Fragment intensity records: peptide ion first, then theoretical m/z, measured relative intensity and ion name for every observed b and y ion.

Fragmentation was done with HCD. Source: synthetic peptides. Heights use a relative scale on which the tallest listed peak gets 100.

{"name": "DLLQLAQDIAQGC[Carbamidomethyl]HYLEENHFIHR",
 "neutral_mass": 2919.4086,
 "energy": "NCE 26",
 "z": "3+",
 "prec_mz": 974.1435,
 "productMz": [1169.543, 1226.085, 229.118, 470.261, 342.202, 1134.024, 955.939, 1069.995, 583.345, 1012.481, 1290.114, 654.382, 856.392, 920.421, 175.119, 1346.656, 312.178, 782.441, 823.432, 897.468, 1010.552, 425.262, 572.330, 952.475],
 "h": [100.0, 54.2, 52.1, 37.5, 35.4, 35.4, 33.3, 27.1, 22.9, 20.8, 16.7, 14.6, 14.6, 10.4, 6.2, 6.2, 4.2, 4.2, 4.2, 4.2, 4.2, 2.1, 2.1, 2.1],
 "label": ["y19²⁺", "y20²⁺", "b2", "b4", "b3", "y18²⁺", "y15²⁺", "y17²⁺", "b5", "y16²⁺", "y21²⁺", "b6", "y13²⁺", "y14²⁺", "y1", "y22²⁺", "y2", "b7", "y6", "b8", "b9", "y3", "y4", "y7"]}

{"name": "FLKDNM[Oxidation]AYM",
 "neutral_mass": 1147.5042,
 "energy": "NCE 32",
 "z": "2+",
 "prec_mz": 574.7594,
 "productMz": [383.184, 150.058, 836.397, 313.122, 261.160, 888.359, 765.360, 618.325, 418.702, 999.460, 504.282, 1001.443, 309.666, 384.159, 389.255, 500.234],
 "h": [100.0, 98.0, 96.0, 87.0, 42.0, 40.0, 39.0, 29.0, 20.0, 15.0, 12.0, 9.0, 3.0, 3.0, 3.0, 3.0],
 "label": ["b6²⁺", "y1", "b7", "y2", "b2", "y7", "b6", "b5", "b7²⁺", "b8", "b4", "y8", "b5²⁺", "y3", "b3", "b8²⁺"]}

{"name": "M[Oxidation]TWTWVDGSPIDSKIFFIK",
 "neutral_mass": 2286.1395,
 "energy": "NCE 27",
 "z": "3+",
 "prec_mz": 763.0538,
 "productMz": [926.996, 876.472, 1207.708, 783.432, 604.358, 249.090, 733.898, 1020.035, 435.170, 997.572, 676.385, 1466.789, 147.113, 882.545, 1351.762, 1071.024, 536.217, 647.874, 1070.559, 260.197, 499.289, 407.265],
 "h": [100.0, 91.4, 68.6, 65.7, 62.8, 54.3, 54.3, 54.3, 31.4, 31.4, 28.6, 28.6, 25.7, 20.0, 20.0, 17.1, 14.3, 14.3, 14.3, 11.4, 11.4, 8.6],
 "label": ["y16²⁺", "y15²⁺", "y10", "y14²⁺", "y10²⁺", "b2", "y13²⁺", "y17²⁺", "b3", "y8", "y12²⁺", "y13", "y1", "y7", "y12", "b18²⁺", "b4", "y11²⁺", "y18²⁺", "y2", "y8²⁺", "y3"]}

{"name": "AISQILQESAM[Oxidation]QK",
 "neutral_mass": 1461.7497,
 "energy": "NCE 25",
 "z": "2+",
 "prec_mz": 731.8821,
 "productMz": [950.461, 837.377, 513.303, 709.319, 400.219, 580.276, 639.822, 1063.545, 185.128, 1278.636, 422.207, 493.244, 626.387, 147.113, 275.171, 596.306, 272.160, 883.488, 754.446, 1191.604, 532.276, 970.520, 1188.593, 475.734, 696.364, 1316.651, 1041.557],
 "h": [100.0, 60.0, 54.0, 45.0, 44.0, 40.0, 35.0, 33.0, 32.0, 21.0, 20.0, 20.0, 17.0, 11.0, 10.0, 10.0, 8.0, 8.0, 7.0, 6.0, 4.0, 3.0, 3.0, 2.0, 2.0, 2.0, 1.0],
 "label": ["y8", "y7", "b5", "y6", "b4", "y5", "y11²⁺", "y9", "b2", "y11", "y3", "y4", "b6", "y1", "y2", "y10²⁺", "b3", "b8", "b7", "y10", "y9²⁺", "b9", "b11", "y8²⁺", "y12²⁺", "b12", "b10"]}

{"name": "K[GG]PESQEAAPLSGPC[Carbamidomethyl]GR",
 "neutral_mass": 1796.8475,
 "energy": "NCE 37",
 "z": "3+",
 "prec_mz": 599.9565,
 "productMz": [633.277, 843.414, 746.361, 546.245, 813.374, 955.448, 489.224, 684.331, 884.411, 422.211, 469.241, 914.451, 340.198, 407.190, 175.119, 556.273, 232.140, 245.116, 342.669, 392.171, 985.488, 273.626, 442.709],
 "h": [100.0, 86.0, 36.0, 33.0, 19.0, 17.0, 15.0, 14.0, 12.0, 11.0, 10.0, 8.0, 6.0, 6.0, 5.0, 5.0, 3.0, 3.0, 3.0, 3.0, 3.0, 2.0, 2.0],
 "label": ["y6", "y8", "y7", "y5", "b6", "b8", "y4", "b5", "b7", "y8²⁺", "b3", "y9", "b2", "b6²⁺", "y1", "b4", "y2", "y4²⁺", "b5²⁺", "y3", "y10", "y5²⁺", "b7²⁺"]}

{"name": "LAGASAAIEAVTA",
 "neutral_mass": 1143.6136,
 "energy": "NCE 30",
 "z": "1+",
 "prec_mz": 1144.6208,
 "productMz": [542.293, 471.256, 855.457, 784.420, 655.377, 400.219, 313.187, 185.128],
 "h": [100.0, 53.0, 48.0, 45.0, 29.0, 21.0, 13.0, 12.0],
 "label": ["b7", "b6", "b10", "b9", "b8", "b5", "b4", "b2"]}

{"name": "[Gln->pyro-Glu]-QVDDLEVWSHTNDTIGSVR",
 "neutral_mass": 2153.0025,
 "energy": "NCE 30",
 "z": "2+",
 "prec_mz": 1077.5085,
 "productMz": [1186.581, 683.288, 1372.660, 554.246, 441.162, 1099.549, 962.490, 632.373, 686.834, 736.368, 782.357, 175.119, 857.431, 861.442, 1471.729, 418.241, 550.278, 968.436, 800.889, 914.945, 1522.645, 747.400, 1600.771, 326.135, 1293.575, 593.794, 531.325, 361.219],
 "h": [100.0, 90.0, 87.0, 83.0, 69.0, 58.0, 56.0, 40.0, 37.0, 30.0, 30.0, 27.0, 26.0, 26.0, 23.0, 22.0, 16.0, 16.0, 15.0, 15.0, 13.0, 11.0, 11.0, 9.0, 9.0, 7.0, 6.0, 5.0],
 "label": ["y11", "b6", "y12", "b5", "b4", "y10", "y9", "y6", "y12²⁺", "y13²⁺", "b7", "y1", "y15²⁺", "y8", "y13", "y4", "y10²⁺", "b8", "y14²⁺", "y16²⁺", "b13", "y7", "y14", "b3", "b11", "y11²⁺", "y5", "y3"]}

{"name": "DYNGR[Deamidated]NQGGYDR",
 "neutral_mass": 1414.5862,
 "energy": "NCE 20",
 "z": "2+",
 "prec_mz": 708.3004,
 "productMz": [569.255, 809.354, 567.252, 1023.460, 695.311, 393.140, 279.098, 290.146, 607.247, 849.349, 510.231, 450.162, 175.119, 453.209, 721.290, 1137.503, 966.439, 650.787, 512.234, 906.370, 1126.455, 1241.482, 963.391],
 "h": [100.0, 91.0, 75.0, 46.0, 36.0, 29.0, 28.0, 25.0, 21.0, 20.0, 19.0, 17.0, 15.0, 12.0, 12.0, 12.0, 11.0, 9.0, 8.0, 7.0, 6.0, 6.0, 1.0],
 "label": ["y10²⁺", "y7", "y5", "y9", "y6", "b3", "b2", "y2", "b5", "b7", "y4", "b4", "y1", "y3", "b6", "y10", "y8", "y11²⁺", "y9²⁺", "b8", "b10", "b11", "b9"]}

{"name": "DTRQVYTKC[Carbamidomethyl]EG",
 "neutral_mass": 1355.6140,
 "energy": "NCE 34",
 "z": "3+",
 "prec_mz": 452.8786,
 "productMz": [501.242, 600.310, 594.255, 365.113, 373.183, 493.208, 251.124, 757.319, 217.082, 763.373, 570.777, 576.777, 300.659, 379.163, 864.421, 641.298],
 "h": [100.0, 70.9, 50.6, 41.8, 38.0, 30.4, 15.2, 15.2, 6.3, 6.3, 5.1, 3.8, 2.5, 2.5, 2.5, 1.3],
 "label": ["b4", "b5", "y5", "y3", "b3", "y4", "b4²⁺", "y6", "b2", "b6", "y9²⁺", "b9²⁺", "b5²⁺", "y6²⁺", "b7", "b10²⁺"]}

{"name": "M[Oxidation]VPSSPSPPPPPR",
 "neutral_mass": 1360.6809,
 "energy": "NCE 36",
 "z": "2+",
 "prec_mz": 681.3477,
 "productMz": [1115.584, 844.468, 660.383, 330.695, 563.330, 1018.532, 247.111, 466.277, 931.500, 747.415, 369.224, 558.296, 422.737, 344.164, 175.119, 272.172, 374.211],
 "h": [100.0, 63.0, 44.0, 41.0, 19.0, 18.0, 17.0, 16.0, 12.0, 11.0, 7.0, 7.0, 4.0, 3.0, 2.0, 2.0, 2.0],
 "label": ["y11", "y8", "y6", "y6²⁺", "y5", "y10", "b2", "y4", "y9", "y7", "y3", "y11²⁺", "y8²⁺", "b3", "y1", "y2", "y7²⁺"]}

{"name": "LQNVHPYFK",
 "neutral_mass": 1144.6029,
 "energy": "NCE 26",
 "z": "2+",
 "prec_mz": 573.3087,
 "productMz": [904.468, 554.297, 242.150, 592.320, 691.356, 516.767, 356.193, 147.113, 790.425, 294.181, 452.737, 455.261, 852.436, 999.505, 457.245, 1032.526],
 "h": [100.0, 68.2, 50.0, 31.8, 27.3, 22.7, 18.2, 13.6, 13.6, 9.1, 9.1, 9.1, 9.1, 9.1, 4.5, 4.5],
 "label": ["y7", "y4", "b2", "b5", "y5", "y8²⁺", "b3", "y1", "y6", "y2", "y7²⁺", "b4", "b7", "b8", "y3", "y8"]}

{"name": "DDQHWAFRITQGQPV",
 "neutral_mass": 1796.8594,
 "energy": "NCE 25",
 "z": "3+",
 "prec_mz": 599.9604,
 "productMz": [792.371, 215.139, 728.342, 699.831, 496.179, 635.802, 682.258, 118.086, 753.295, 528.736],
 "h": [100.0, 86.0, 13.0, 9.0, 3.0, 3.0, 3.0, 2.0, 2.0, 1.0],
 "label": ["b13²⁺", "y2", "b12²⁺", "b11²⁺", "b4", "b10²⁺", "b5", "y1", "b6", "b8²⁺"]}